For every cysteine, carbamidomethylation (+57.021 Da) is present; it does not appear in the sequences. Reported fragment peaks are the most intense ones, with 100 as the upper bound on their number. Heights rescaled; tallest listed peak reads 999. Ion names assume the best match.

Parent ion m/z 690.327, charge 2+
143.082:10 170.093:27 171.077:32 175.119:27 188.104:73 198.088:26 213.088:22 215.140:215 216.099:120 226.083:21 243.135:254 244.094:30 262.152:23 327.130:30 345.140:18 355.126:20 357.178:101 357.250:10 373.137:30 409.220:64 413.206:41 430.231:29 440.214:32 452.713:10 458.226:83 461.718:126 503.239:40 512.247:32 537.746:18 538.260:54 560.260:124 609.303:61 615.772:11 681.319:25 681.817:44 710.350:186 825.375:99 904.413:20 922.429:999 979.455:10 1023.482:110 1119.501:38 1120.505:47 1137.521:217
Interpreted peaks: y_1 +R = 175.119, y_2 +S = 262.152, y_3 +F = 409.220, y_4 +E = 538.260, y_5 +A = 609.303, y_6 +T = 710.350, y_7 +D = 825.375, y_8 +P = 922.429, y_8^2+ = 461.718, y_9 +T = 1023.482, y_9^2+ = 512.247, y_10 +N = 1137.521, b_2 +LE = 243.135, b_3 +N = 357.178, b_4 +T = 458.226, y_8-18 = 904.413, y_8-18^2+ = 452.713, y_9-18^2+ = 503.239, y_10-18 = 1119.501, y_10-17 = 1120.505, y_10-18^2+ = 560.260, b_4-18 = 440.214, a_2 = 215.140, a_4 = 430.231, prec-18^2+ = 681.319, prec-17^2+ = 681.817, internal NT-28 = 188.104, internal NT-18 = 198.088, internal PD = 213.088, internal NT = 216.099, internal EN-18 = 226.083, internal EN = 244.094, internal ENT-18 = 327.130, internal ENT = 345.140
Shortlist:
* LENTPDTAEFSR	0.99
PTMs: none; Formula: C58H90N16O23; Source protein: Neuroendocrine protein 7B2 (SCG5, P05408); Protein's organism: Homo sapiens; Precursor neutral mass: 1378.639 Da

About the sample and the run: Sample: Homo sapiens. Fragmentation by HCD.